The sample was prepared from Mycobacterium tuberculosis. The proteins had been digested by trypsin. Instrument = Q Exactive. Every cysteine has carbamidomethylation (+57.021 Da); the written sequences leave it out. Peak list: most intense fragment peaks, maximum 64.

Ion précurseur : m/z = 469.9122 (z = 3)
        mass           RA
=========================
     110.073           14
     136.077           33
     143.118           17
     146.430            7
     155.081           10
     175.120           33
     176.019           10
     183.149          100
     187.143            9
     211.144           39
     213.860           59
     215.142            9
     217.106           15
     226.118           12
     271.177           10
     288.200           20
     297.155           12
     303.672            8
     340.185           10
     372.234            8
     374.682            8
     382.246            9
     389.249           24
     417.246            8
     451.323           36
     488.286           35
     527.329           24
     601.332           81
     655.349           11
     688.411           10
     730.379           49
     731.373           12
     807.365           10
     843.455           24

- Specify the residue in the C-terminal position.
  Arginine [R].

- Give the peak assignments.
  488.286 is y4, 136.077 is immonium Y, 175.120 is y1, 288.200 is y2, 807.365 is b7, 271.177 is y2-NH3, 688.411 is y6, 417.246 is y3

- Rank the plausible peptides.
  1. SERPSYSLAEIR [confident, 99%]

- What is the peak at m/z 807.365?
  At m/z 807.365: b7, corresponding to the first 7 residues (SERPSYS), charge 1+.

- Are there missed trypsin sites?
  None.